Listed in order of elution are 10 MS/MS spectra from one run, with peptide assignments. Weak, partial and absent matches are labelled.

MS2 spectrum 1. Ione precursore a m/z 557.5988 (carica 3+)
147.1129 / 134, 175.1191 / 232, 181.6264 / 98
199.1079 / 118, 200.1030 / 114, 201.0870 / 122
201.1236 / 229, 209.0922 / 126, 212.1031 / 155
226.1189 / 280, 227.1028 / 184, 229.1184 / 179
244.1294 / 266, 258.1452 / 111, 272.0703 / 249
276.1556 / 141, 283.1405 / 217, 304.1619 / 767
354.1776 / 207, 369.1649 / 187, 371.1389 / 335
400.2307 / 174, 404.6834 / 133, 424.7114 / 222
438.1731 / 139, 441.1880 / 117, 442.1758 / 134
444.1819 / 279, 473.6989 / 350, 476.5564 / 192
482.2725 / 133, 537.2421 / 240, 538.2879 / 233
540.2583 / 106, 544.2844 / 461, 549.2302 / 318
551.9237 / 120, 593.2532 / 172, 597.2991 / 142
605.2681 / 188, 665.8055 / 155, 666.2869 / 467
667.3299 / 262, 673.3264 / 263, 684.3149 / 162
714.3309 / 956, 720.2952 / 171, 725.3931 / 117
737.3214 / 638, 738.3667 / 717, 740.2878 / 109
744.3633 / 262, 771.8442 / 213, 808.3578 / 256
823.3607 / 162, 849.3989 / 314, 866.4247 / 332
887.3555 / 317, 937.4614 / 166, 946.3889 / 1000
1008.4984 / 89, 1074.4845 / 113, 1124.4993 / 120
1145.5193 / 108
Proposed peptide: KDPNAAKPEDWDER (99%)
Chemical formula: C71H107N21O26
Error: +3.0 ppm
Precursor neutral mass: 1669.775 Da
Termini: one end was not made by the enzyme
Annotated peaks:
- y7, 946.3889
- y12^2, 714.3309
- y2, 304.1619
- y7^2, 473.6989
- b2-18, 226.1189
- b2, 244.1294
- y1, 175.1191
- int(PNA), 283.1405
- y13^2, 771.8442
- int(PNAA), 354.1776
- y12^3, 476.5564
- y4, 605.2681
- b2-17, 227.1028
- y5, 720.2952
- b12^2, 684.3149
- y11^2, 665.8055
- b6, 597.2991
- int(PNAAK), 482.2725
- p-17^3, 551.9237
- b7, 725.3931
- y8, 1074.4845
- y9, 1145.5193

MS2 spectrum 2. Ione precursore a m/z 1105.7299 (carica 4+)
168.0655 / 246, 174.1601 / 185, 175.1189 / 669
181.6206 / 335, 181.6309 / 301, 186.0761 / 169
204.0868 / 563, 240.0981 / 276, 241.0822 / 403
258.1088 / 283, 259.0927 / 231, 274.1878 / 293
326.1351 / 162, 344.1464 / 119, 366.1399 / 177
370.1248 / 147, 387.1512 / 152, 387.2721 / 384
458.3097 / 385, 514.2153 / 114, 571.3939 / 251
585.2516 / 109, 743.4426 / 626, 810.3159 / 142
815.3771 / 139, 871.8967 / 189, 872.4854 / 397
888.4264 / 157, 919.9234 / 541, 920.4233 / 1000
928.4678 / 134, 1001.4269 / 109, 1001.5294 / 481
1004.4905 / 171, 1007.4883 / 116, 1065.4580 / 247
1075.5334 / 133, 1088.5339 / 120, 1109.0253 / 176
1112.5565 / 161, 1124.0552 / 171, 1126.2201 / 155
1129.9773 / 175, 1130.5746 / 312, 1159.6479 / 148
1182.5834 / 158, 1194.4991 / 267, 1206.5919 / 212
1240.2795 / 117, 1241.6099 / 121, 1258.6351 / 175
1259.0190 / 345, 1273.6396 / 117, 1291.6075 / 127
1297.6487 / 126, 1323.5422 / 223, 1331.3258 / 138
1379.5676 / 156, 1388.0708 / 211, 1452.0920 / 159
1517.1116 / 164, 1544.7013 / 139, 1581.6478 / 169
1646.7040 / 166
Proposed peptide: KLAEEEDLFESC[Carbamidomethyl]GHPEEEEEEEQEEEQEEEGDLALVR selected as M+1 (99%)
Chemical formula: C182H276N46O80S
Precursor neutral mass: 4418.890 Da (M+1 peak)
Annotated peaks:
- y1, 175.1189
- y7, 743.4426
- y9, 1001.5294
- int(EE-18), 241.0822
- y8, 872.4854
- y4, 458.3097
- y3, 387.2721
- b21^2, 1259.0190
- y10, 1130.5746
- y2, 274.1878
- int(EQ), 258.1088
- int(EQ-18), 240.0981
- b20^2, 1194.4991
- y5, 571.3939
- b18^2, 1065.4580
- int(EE), 259.0927
- b22^2, 1323.5422
- b15^2, 871.8967
- y11, 1258.6351
- b19^2, 1129.9773
- y10-18, 1112.5565
- b24^2, 1452.0920
- int(EEQ), 387.1512
- b7, 815.3771
- b8, 928.4678
- b9, 1075.5334
- b11, 1291.6075
- y11-17, 1241.6099

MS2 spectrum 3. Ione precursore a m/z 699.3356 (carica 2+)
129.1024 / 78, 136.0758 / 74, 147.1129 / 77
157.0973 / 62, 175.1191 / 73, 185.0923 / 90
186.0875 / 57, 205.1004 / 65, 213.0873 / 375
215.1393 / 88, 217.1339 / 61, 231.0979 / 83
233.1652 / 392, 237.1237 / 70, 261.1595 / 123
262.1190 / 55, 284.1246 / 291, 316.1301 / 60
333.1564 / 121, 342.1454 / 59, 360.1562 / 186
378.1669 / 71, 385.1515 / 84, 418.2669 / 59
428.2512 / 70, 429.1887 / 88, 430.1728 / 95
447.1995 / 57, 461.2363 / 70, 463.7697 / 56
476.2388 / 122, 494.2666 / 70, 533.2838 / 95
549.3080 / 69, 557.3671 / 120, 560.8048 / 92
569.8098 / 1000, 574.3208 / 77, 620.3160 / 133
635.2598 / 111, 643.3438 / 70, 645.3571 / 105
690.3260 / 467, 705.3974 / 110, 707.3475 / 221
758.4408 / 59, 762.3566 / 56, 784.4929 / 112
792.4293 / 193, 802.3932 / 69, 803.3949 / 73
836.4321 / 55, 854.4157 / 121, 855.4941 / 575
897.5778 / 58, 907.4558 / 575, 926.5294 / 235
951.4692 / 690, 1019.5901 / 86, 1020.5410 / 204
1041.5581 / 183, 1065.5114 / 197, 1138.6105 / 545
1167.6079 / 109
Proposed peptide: QGFNPFSSGGPFR (99%)
Chemical formula: C64H88N18O18
Error: +3.0 ppm
Precursor neutral mass: 1396.657 Da
Termini: one end was not made by the enzyme
Annotated peaks:
- y9, 951.4692
- p-18^2, 690.3260
- y7, 707.3475
- y10, 1065.5114
- y6, 620.3160
- y9^2, 476.2388
- y8, 854.4157
- b3, 333.1564
- b4-17, 430.1728
- y5, 533.2838
- b4-18, 429.1887
- y1, 175.1191
- b3-17, 316.1301
- b2, 186.0875
- b4, 447.1995

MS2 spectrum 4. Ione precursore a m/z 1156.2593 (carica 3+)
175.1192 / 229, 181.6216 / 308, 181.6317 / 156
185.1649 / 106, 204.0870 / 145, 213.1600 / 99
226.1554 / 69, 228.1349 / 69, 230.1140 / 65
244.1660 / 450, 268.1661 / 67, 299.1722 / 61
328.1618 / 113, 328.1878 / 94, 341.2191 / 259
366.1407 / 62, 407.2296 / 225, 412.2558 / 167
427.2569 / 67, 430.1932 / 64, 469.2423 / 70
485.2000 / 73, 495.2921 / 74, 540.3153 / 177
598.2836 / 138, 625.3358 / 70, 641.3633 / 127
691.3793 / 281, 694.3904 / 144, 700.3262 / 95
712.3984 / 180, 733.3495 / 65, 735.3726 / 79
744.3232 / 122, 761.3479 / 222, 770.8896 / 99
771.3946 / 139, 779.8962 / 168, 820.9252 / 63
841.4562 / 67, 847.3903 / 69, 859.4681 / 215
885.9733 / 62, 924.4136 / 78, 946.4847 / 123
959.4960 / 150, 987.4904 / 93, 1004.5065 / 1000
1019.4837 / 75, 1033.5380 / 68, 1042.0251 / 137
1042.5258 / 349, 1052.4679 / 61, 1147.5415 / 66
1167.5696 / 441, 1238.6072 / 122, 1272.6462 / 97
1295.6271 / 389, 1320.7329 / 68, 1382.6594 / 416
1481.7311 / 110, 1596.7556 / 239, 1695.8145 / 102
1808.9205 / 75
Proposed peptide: VIQAQTAFSSGPATQAVLVDVSGAYPTDGNLYPK selected as M+1 (99%)
Chemical formula: C155H241N39O51
Precursor neutral mass: 3465.756 Da (M+1 peak)
Annotated peaks:
- y9, 1004.5065
- y2, 244.1660
- y10, 1167.5696
- y13, 1382.6594
- y12, 1295.6271
- y31^3, 1042.5258
- y6, 691.3793
- b3, 341.2191
- y15, 1596.7556
- y3, 407.2296
- b8, 859.4681
- b7, 712.3984
- b5, 540.3153
- b4, 412.2558
- b7-18, 694.3904
- int(PTDGNL), 598.2836
- b6, 641.3633
- y11, 1238.6072
- int(QAQ), 328.1618
- y14, 1481.7311
- a2, 185.1649
- y16, 1695.8145
- b2, 213.1600
- int(LVD), 328.1878
- y17, 1808.9205
- int(PTDGN), 485.2000
- int(PATQA), 469.2423
- y2-18, 226.1554
- int(NL), 228.1349
- b10, 1033.5380
- b8-18, 841.4562
- int(VLVD), 427.2569
- int(QT), 230.1140
- int(QAV), 299.1722

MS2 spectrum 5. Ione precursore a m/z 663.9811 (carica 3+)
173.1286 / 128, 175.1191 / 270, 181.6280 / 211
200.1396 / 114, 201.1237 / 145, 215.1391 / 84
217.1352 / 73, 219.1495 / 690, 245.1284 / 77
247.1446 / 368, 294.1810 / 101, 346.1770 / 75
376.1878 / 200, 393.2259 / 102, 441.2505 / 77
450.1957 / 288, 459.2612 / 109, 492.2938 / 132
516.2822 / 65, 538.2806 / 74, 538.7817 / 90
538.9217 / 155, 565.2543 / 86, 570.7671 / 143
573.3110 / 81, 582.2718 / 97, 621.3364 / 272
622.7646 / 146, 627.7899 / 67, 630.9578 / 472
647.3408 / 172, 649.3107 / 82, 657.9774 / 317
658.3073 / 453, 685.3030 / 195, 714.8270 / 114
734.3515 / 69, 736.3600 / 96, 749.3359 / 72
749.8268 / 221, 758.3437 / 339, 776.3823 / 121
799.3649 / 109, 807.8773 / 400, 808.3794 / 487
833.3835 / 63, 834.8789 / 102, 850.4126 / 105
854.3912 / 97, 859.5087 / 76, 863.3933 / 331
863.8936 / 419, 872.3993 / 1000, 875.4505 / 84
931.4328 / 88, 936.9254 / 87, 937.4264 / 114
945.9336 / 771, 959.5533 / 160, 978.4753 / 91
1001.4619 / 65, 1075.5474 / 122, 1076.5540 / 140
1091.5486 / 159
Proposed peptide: VFEVSLADLQNDEVAFR plus a calcium ion in place of two protons (+37.947 Da), site not determined (90%)
Precursor neutral mass: 1988.921 Da
Annotated peaks:
- y15^2, 872.3993
- y16^2, 945.9336
- a2, 219.1495
- y14^2 iso1, 808.3794
- y16^3, 630.9578
- p-17^3, 658.3073
- y15-17^2, 863.8936
- y14^2, 807.8773
- b2, 247.1446
- y13^2, 758.3437
- y15-18^2, 863.3933
- p-18^3, 657.9774
- y5, 621.3364
- y1, 175.1191
- y13-17^2, 749.8268
- b3, 376.1878
- y9, 1091.5486
- y14^3, 538.9217
- y10^2, 622.7646
- int(SL), 201.1237
- y4, 492.2938
- int(SL-28), 173.1286
- y12^2, 714.8270
- y16-17^2, 937.4264
- y14-17^2, 799.3649
- y7, 850.4126
- y3, 393.2259
- y6, 736.3600
- y8, 978.4753
- y16-18^2, 936.9254
- y13-18^2, 749.3359
- y7-17, 833.3835

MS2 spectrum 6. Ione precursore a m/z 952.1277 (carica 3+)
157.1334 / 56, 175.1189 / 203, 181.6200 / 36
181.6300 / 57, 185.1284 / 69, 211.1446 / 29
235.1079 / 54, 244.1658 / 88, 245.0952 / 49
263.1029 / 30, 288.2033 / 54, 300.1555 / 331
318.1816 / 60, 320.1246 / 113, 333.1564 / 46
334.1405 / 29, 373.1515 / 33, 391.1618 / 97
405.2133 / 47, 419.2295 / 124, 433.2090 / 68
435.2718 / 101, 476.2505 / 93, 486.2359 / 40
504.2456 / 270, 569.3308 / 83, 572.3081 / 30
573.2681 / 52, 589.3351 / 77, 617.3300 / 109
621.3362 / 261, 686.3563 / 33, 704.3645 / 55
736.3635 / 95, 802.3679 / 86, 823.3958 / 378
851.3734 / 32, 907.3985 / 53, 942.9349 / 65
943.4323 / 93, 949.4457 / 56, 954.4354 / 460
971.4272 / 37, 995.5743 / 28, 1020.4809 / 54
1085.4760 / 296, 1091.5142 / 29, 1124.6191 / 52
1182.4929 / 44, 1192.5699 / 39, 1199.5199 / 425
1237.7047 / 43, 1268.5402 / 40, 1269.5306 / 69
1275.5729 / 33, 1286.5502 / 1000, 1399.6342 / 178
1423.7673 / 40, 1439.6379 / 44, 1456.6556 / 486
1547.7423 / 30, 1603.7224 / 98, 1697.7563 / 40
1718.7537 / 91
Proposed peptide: VVSTGVQAGIPM[Oxidation]PC[Carbamidomethyl]FTTALSFYDGYR selected as M+1 (50%) / VVSTGVQAGIP[Oxidation]MPC[Carbamidomethyl]FTTALSFYDGYR selected as M+1 (5%)
Precursor neutral mass: 2853.361 Da (M+1 peak)
Annotated peaks (top candidate):
- y1, 175.1189
- y8, 1020.4809
- y7, 907.3985
- y14, 1697.7563
- y10, 1192.5699
- y16^2, 971.4272
- y9, 1091.5142

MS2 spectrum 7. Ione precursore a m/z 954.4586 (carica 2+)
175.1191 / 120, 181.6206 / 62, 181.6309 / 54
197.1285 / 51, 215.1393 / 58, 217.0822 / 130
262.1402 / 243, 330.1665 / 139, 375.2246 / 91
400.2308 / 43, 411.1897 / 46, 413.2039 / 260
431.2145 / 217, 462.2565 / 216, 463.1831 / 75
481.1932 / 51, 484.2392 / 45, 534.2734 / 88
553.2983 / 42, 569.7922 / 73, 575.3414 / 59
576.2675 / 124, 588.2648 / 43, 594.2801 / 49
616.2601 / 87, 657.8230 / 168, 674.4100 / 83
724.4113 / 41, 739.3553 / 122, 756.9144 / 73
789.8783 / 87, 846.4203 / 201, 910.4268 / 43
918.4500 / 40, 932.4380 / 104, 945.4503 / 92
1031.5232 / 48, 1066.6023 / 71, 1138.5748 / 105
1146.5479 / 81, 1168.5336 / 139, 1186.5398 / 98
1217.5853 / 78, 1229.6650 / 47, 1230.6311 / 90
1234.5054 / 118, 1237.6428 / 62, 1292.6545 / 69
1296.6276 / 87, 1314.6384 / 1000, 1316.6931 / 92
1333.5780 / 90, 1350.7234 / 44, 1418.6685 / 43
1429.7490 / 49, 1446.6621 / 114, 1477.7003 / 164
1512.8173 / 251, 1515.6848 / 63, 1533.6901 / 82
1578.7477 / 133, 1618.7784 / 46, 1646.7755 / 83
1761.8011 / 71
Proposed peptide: TDITYPAGFMDVISIDK and a sodium ion in place of a proton (+21.982 Da), position not fixed by the fragments (90%)
Precursor neutral mass: 1906.903 Da
Annotated peaks:
- y12, 1314.6384
- b4-18, 413.2039
- y2, 262.1402
- b4, 431.2145
- y4, 462.2565
- y15^2, 846.4203
- y12^2, 657.8230
- y13, 1477.7003
- b3, 330.1665
- y14, 1578.7477
- b2, 217.0822
- b5-18, 576.2675
- y13^2, 739.3553
- b11, 1234.5054
- b13, 1446.6621
- p-18^2, 945.4503
- y3, 375.2246
- b12, 1333.5780
- y14^2, 789.8783
- y12-18, 1296.6276
- y6, 674.4100
- b15, 1646.7755
- b14, 1533.6901
- y10, 1146.5479
- y11, 1217.5853
- b16, 1761.8011
- b14-18, 1515.6848
- y5, 575.3414
- int(IT), 215.1393
- int(IT-18), 197.1285
- b5, 594.2801
- a15, 1618.7784
- a13, 1418.6685

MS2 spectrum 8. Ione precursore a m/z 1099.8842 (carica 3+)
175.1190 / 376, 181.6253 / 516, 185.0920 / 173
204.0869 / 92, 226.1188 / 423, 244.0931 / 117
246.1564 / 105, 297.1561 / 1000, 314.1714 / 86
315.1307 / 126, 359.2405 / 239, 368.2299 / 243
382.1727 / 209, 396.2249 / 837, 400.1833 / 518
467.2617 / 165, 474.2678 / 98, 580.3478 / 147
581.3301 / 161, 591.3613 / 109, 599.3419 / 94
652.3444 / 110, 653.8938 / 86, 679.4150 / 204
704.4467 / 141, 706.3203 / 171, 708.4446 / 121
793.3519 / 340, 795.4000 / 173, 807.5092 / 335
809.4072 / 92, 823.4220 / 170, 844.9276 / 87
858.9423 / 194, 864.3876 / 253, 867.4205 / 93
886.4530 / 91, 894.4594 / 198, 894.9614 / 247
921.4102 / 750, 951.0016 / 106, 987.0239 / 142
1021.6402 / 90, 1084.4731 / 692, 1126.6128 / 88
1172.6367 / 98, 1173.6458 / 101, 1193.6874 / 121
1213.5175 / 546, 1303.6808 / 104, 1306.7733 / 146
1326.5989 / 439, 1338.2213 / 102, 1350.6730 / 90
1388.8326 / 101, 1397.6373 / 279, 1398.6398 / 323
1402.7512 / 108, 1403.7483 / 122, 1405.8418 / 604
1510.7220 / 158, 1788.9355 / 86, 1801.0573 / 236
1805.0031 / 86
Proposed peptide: VLGAHILGPGAGEMVNEAALALEYGASCEDIAR (99%)
Chemical formula: C142H229N39O47S2
Error: +4.2 ppm
Precursor neutral mass: 3296.631 Da
Annotated peaks:
- y9, 921.4102
- y10, 1084.4731
- y11, 1213.5175
- y12, 1326.5989
- int(PGA), 226.1188
- y1, 175.1190
- y7, 793.3519
- y13 iso1, 1398.6398
- y13, 1397.6373
- y8, 864.3876
- b19^2 iso1, 894.9614
- y3, 359.2405
- b19^2, 894.4594
- b18^2, 858.9423
- y6, 706.3203
- b17^2, 823.4220
- y14, 1510.7220
- b7, 704.4467
- int(NEA), 315.1307
- b15 iso1, 1403.7483
- b14^2, 652.3444
- b6, 591.3613
- b15, 1402.7512
- b20^2, 951.0016
- y2, 246.1564
- b14, 1303.6808
- b13 iso1, 1173.6458
- b13, 1172.6367
- y4, 474.2678
- int(ALE), 314.1714

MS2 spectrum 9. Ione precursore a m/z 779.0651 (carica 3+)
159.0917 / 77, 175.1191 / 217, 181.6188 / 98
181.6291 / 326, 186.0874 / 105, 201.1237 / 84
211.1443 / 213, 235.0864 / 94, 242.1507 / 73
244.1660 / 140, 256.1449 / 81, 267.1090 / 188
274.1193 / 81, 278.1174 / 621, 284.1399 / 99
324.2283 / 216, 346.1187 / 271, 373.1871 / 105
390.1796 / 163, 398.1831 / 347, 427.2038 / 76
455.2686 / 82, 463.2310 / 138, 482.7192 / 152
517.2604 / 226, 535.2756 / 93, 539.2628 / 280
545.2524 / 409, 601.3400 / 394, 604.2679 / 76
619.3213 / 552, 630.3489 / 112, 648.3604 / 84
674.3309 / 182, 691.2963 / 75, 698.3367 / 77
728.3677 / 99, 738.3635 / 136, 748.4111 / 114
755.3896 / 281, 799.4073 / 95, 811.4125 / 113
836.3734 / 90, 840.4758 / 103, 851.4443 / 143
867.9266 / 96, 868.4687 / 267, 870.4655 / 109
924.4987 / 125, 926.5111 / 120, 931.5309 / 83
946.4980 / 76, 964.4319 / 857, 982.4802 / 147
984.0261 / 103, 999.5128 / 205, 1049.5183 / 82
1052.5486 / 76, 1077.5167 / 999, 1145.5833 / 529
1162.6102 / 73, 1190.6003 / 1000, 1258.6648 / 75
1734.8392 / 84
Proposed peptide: HEPVGVC[Carbamidomethyl]GQIIPWNFPLLMQ (99%)
Chemical formula: C108H163N27O27S2
Error: +3.5 ppm
Precursor neutral mass: 2334.173 Da
Termini: one end was not made by the enzyme
Annotated peaks:
- b11, 1190.6003
- b10, 1077.5167
- b9, 964.4319
- y2, 278.1174
- b6, 619.3213
- y9, 1145.5833
- int(PWNF), 545.2524
- y5, 601.3400
- int(PWN), 398.1831
- int(PWNFPL), 755.3896
- b10^2, 539.2628
- int(C[Carbamidomethyl]GQ), 346.1187
- int(IIP), 324.2283
- int(IP), 211.1443
- b2, 267.1090
- b7^2, 390.1796
- b9^2, 482.7192
- b4, 463.2310
- y6, 748.4111
- int(GQ), 186.0874
- int(PW), 284.1399
- b13-18^2, 728.3677
- b15^2, 867.9266
- b8, 836.3734
- b15, 1734.8392
- int(PLLM), 455.2686
- a10, 1049.5183
- int(PW-28), 256.1449
- imm(W), 159.0917
- y10, 1258.6648
- a11, 1162.6102
- int(QI), 242.1507

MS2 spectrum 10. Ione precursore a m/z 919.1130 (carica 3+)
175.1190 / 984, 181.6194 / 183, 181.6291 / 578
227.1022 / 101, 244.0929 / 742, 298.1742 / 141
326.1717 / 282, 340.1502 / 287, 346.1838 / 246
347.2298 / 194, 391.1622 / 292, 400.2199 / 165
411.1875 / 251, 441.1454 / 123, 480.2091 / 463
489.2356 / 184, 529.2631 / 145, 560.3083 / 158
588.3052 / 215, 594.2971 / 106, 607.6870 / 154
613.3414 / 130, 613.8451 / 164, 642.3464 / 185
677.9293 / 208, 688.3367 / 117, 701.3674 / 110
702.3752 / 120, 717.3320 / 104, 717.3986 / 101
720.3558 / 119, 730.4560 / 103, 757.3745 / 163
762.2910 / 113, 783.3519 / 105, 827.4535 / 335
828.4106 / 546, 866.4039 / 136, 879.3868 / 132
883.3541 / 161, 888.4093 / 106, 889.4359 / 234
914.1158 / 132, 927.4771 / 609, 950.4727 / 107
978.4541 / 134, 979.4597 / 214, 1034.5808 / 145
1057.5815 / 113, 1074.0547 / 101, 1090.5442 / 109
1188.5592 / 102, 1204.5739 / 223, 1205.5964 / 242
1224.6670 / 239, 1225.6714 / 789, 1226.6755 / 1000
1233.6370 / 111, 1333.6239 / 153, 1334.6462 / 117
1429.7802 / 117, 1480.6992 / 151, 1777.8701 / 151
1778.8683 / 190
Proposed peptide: DQFPEVYVPTVFENYVADIEVD[Dehydrated]GK (85%)
Chemical formula: C128H183N27O41
Error: +3.9 ppm
Precursor neutral mass: 2754.317 Da
Annotated peaks:
- b2, 244.0929
- y9, 927.4771
- y8, 828.4106
- b3, 391.1622
- int(PEV), 326.1717
- y16^2, 889.4359
- y11, 1204.5739
- int(PEVYV), 588.3052
- y16 iso1, 1778.8683
- y6, 642.3464
- int(PEVY), 489.2356
- y4, 400.2199
- y7, 757.3745
- y12, 1333.6239
- y13, 1480.6992
- y16, 1777.8701
- y5, 529.2631
- int(VPT), 298.1742
- b8, 978.4541
- b7, 879.3868
- y10, 1090.5442

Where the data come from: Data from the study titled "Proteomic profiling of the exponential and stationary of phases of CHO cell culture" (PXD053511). Taxonomy: Cricetulus griseus. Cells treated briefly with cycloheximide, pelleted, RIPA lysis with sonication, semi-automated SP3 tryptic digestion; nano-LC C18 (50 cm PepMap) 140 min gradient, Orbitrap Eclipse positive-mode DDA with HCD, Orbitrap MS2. Sample details: strain: CHO-K1GS (non-antibody producing); material: cell pellet; medium: CD FortiCHO with 4 mM L-glutamine; treatment: cycloheximide before harvest; dose: 100 µg/ml for 5 min; time: 96 h (exponential phase). Proteins were subjected to digestion with trypsin. Spectra from Orbitrap Eclipse, fragmentation method HCD.